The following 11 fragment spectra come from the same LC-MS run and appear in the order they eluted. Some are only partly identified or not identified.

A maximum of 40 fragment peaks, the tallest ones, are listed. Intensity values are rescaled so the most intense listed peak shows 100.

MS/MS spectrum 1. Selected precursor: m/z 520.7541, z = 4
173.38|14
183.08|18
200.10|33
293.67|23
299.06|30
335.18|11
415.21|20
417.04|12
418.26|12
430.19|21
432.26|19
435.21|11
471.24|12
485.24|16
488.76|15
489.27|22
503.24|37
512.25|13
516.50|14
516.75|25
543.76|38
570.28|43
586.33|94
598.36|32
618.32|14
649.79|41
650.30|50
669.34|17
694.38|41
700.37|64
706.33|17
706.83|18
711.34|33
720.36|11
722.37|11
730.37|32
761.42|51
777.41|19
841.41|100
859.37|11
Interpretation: RSDAYEHINPDLVGNHSR
Match probability: 0.90
Ions assigned:
173.38|14 ?
183.08|18 ?
200.10|33 ?
293.67|23 ?
299.06|30 ?
335.18|11 y6++
415.21|20 ?
417.04|12 ?
418.26|12 ?
430.19|21 b7++
432.26|19 ?
435.21|11 ?
471.24|12 ?
485.24|16 ?
488.76|15 y9-H2O++
489.27|22 ?
503.24|37 ?
512.25|13 ?
516.50|14 precursor-NH3++++
516.75|25 precursor-NH3++++ 13C
543.76|38 b9++
570.28|43 y5
586.33|94 ?
598.36|32 ?
618.32|14 ?
649.79|41 b11++
650.30|50 b11++ 13C
669.34|17 y6
694.38|41 ?
700.37|64 ?
706.33|17 b12++
706.83|18 b12++ 13C
711.34|33 ?
720.36|11 ?
722.37|11 ?
730.37|32 ?
761.42|51 ?
777.41|19 ?
841.41|100 b15++
859.37|11 b7

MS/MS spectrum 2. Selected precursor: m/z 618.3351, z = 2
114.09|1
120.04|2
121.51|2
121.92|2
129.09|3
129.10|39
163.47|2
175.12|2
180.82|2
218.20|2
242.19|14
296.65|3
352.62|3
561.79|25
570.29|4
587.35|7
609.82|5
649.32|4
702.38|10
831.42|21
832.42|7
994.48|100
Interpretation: KIATFEGDAGVK
Match probability: 0.60
Ions assigned:
114.09|1 ?
120.04|2 ?
121.51|2 ?
121.92|2 ?
129.09|3 ?
129.10|39 y1-H2O
163.47|2 ?
175.12|2 ?
180.82|2 ?
218.20|2 ?
242.19|14 b2
296.65|3 ?
352.62|3 ?
561.79|25 ?
570.29|4 ?
587.35|7 ?
609.82|5 precursor-NH3++
649.32|4 ?
702.38|10 ?
831.42|21 ?
832.42|7 ?
994.48|100 y10

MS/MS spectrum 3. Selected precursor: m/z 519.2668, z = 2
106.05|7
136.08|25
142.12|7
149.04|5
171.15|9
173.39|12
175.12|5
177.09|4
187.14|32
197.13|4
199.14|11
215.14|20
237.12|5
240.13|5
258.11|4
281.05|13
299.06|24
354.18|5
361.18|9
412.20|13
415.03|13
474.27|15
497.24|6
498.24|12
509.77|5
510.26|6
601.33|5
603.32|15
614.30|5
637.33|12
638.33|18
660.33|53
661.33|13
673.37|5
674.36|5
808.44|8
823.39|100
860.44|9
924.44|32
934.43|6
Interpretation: LTYGELGER
Match probability: 0.99
Ions assigned:
106.05|7 ?
136.08|25 imm. Y
142.12|7 ?
149.04|5 ?
171.15|9 ?
173.39|12 ?
175.12|5 y1
177.09|4 ?
187.14|32 a2
197.13|4 b2-H2O
199.14|11 ?
215.14|20 b2
237.12|5 ?
240.13|5 ?
258.11|4 ?
281.05|13 ?
299.06|24 ?
354.18|5 ?
361.18|9 y3
412.20|13 y7++
415.03|13 ?
474.27|15 y4
497.24|6 ?
498.24|12 ?
509.77|5 ?
510.26|6 precursor-H2O++
601.33|5 ?
603.32|15 ?
614.30|5 ?
637.33|12 ?
638.33|18 ?
660.33|53 y6
661.33|13 ?
673.37|5 ?
674.36|5 ?
808.44|8 ?
823.39|100 y7
860.44|9 ?
924.44|32 y8
934.43|6 ?

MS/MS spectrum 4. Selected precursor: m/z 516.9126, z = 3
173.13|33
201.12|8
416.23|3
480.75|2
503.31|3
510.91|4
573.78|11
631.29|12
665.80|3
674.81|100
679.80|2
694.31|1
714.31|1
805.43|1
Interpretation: SLSDDAEAAADATRR
Match probability: 0.90
Ions assigned:
173.13|33 a2
201.12|8 b2
416.23|3 y8++
480.75|2 y9++
503.31|3 y4
510.91|4 precursor-H2O+++
573.78|11 y11++
631.29|12 y12++
665.80|3 y13-H2O++
674.81|100 y13++
679.80|2 ?
694.31|1 ?
714.31|1 ?
805.43|1 ?

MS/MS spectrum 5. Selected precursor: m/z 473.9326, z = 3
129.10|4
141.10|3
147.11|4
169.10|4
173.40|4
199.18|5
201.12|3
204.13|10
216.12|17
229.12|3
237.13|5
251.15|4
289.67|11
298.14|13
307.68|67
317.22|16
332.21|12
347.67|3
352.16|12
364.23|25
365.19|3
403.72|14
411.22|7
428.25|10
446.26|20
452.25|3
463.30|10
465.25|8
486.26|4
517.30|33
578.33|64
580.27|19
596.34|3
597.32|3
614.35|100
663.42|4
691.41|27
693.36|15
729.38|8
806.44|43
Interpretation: IIHVDIDPAELGK
Match probability: 0.99
Ions assigned:
129.10|4 y1-H2O
141.10|3 int PA-CO
147.11|4 y1
169.10|4 int PA
173.40|4 ?
199.18|5 a2
201.12|3 int DI-CO
204.13|10 y2
216.12|17 ?
229.12|3 int DI
237.13|5 int HV
251.15|4 int IH
289.67|11 b5++
298.14|13 int PAE
307.68|67 y6++
317.22|16 y3
332.21|12 ?
347.67|3 ?
352.16|12 int HVD
364.23|25 b3
365.19|3 y7++
403.72|14 b7++
411.22|7 int PAEL
428.25|10 y4-H2O
446.26|20 y4
452.25|3 b8++
463.30|10 b4
465.25|8 int IHVD
486.26|4 ?
517.30|33 y5
578.33|64 b5
580.27|19 ?
596.34|3 y6-H2O
597.32|3 y6-NH3
614.35|100 y6
663.42|4 a6
691.41|27 b6
693.36|15 ?
729.38|8 y7
806.44|43 b7

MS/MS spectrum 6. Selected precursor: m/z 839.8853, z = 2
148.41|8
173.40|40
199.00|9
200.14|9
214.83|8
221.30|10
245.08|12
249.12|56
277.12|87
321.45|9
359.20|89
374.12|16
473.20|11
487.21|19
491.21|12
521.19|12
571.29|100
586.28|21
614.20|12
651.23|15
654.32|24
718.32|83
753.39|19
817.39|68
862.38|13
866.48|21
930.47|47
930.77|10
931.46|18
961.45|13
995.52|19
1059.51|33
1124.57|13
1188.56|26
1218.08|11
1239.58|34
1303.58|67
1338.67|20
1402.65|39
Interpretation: FEVDEELVM(ox)PDPSR
Match probability: 0.99
Ions assigned:
148.41|8 ?
173.40|40 ?
199.00|9 ?
200.14|9 ?
214.83|8 ?
221.30|10 ?
245.08|12 int DE
249.12|56 a2
277.12|87 b2
321.45|9 ?
359.20|89 y3
374.12|16 int DEE
473.20|11 b4-H2O
487.21|19 ?
491.21|12 b4
521.19|12 ?
571.29|100 y5
586.28|21 ?
614.20|12 ?
651.23|15 ?
654.32|24 y6-CH4SO
718.32|83 y6
753.39|19 y7-CH4SO
817.39|68 y7
862.38|13 b7
866.48|21 y8-CH4SO
930.47|47 y8
930.77|10 ?
931.46|18 ?
961.45|13 b8
995.52|19 y9-CH4SO
1059.51|33 y9
1124.57|13 ?
1188.56|26 y10
1218.08|11 ?
1239.58|34 y11-CH4SO
1303.58|67 y11
1338.67|20 ?
1402.65|39 y12

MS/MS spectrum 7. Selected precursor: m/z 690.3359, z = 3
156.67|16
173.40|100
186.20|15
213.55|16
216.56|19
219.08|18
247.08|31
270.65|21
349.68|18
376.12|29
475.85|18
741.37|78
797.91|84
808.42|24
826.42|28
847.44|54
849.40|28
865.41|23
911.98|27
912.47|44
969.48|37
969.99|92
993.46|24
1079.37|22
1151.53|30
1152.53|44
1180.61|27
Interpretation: MDEVIFEEVKGTGNMELK
Match probability: 0.90
Ions assigned:
156.67|16 ?
173.40|100 ?
186.20|15 ?
213.55|16 ?
216.56|19 ?
219.08|18 a2
247.08|31 b2
270.65|21 ?
349.68|18 ?
376.12|29 b3
475.85|18 ?
741.37|78 y13++
797.91|84 y14++
808.42|24 ?
826.42|28 ?
847.44|54 y15++
849.40|28 y8
865.41|23 ?
911.98|27 y16++
912.47|44 ?
969.48|37 y17++
969.99|92 ?
993.46|24 ?
1079.37|22 ?
1151.53|30 ?
1152.53|44 ?
1180.61|27 ?

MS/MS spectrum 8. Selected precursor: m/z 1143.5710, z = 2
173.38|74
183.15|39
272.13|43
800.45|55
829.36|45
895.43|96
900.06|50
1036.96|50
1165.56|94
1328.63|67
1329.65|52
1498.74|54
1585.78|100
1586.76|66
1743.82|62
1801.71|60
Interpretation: IINTTSASGIYGNVGQSNYGAAK
Match probability: 0.90
Ions assigned:
173.38|74 ?
183.15|39 ?
272.13|43 ?
800.45|55 ?
829.36|45 ?
895.43|96 y9
900.06|50 ?
1036.96|50 ?
1165.56|94 y12
1328.63|67 y13
1329.65|52 ?
1498.74|54 y15
1585.78|100 y16
1586.76|66 ?
1743.82|62 y18
1801.71|60 ?

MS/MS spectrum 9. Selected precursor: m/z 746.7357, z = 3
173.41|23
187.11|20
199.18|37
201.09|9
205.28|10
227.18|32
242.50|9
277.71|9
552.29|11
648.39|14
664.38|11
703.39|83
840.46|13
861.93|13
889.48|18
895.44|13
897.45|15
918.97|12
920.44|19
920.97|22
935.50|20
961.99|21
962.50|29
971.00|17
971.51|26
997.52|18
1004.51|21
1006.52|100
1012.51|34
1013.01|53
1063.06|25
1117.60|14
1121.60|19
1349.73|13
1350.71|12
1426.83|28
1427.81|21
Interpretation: LLAFDDHPVLLDSVGTWLAR
Match probability: 0.90
Ions assigned:
173.41|23 ?
187.11|20 int SV
199.18|37 a2
201.09|9 ?
205.28|10 ?
227.18|32 b2
242.50|9 ?
277.71|9 ?
552.29|11 b10-H2O++
648.39|14 ?
664.38|11 ?
703.39|83 y6
840.46|13 ?
861.93|13 ?
889.48|18 y8
895.44|13 ?
897.45|15 y16++
918.97|12 ?
920.44|19 ?
920.97|22 ?
935.50|20 ?
961.99|21 y17-H2O++
962.50|29 y17-NH3++
971.00|17 y17++
971.51|26 y17++ 13C
997.52|18 y18-H2O++
1004.51|21 y9
1006.52|100 y18++
1012.51|34 ?
1013.01|53 ?
1063.06|25 y19++
1117.60|14 y10
1121.60|19 b10
1349.73|13 b12
1350.71|12 ?
1426.83|28 y13
1427.81|21 ?

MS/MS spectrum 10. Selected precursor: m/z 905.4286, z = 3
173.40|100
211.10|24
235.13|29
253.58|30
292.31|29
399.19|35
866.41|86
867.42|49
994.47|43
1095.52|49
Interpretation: ADSGMIAALTVLEEM(ox)ATQGSSLSEMR
Match probability: 0.30
Also possible: ADSGM(ox)IAALTVLEEMATQGSSLSEMR (0.30)
The site of the modification is ambiguous.
Ions assigned (first sequence):
173.40|100 ?
211.10|24 ?
235.13|29 ?
253.58|30 ?
292.31|29 ?
399.19|35 ?
866.41|86 y8
867.42|49 ?
994.47|43 y9
1095.52|49 y10

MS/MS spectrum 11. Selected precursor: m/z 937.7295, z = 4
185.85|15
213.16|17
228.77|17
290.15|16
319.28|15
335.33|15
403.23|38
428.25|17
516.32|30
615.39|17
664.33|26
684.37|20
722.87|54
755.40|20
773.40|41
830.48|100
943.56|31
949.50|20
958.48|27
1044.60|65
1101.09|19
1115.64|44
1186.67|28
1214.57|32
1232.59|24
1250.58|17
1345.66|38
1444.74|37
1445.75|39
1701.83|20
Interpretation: LVESPGTAFGDASIVTSSIGANTQEEAATLSQVLLDR
Match probability: 0.90
Ions assigned:
185.85|15 ?
213.16|17 b2
228.77|17 ?
290.15|16 y2
319.28|15 ?
335.33|15 ?
403.23|38 y3
428.25|17 ?
516.32|30 y4
615.39|17 y5
664.33|26 ?
684.37|20 b7
722.87|54 ?
755.40|20 b8
773.40|41 ?
830.48|100 y7
943.56|31 y8
949.50|20 y18-H2O++
958.48|27 y18++
1044.60|65 y9
1101.09|19 ?
1115.64|44 y10
1186.67|28 y11
1214.57|32 b13-H2O
1232.59|24 b13
1250.58|17 ?
1345.66|38 b14
1444.74|37 b15
1445.75|39 b15 13C
1701.83|20 b18-H2O

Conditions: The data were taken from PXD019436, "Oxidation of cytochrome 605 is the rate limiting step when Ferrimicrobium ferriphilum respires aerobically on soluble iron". Taxonomy: Ferrimicrobium acidiphilum DSM 19497. Sample details: strain: DSM 19497; material: cells. Protein cleavage by trypsin. Instrument: Orbitrap Fusion (fragmentation by HCD).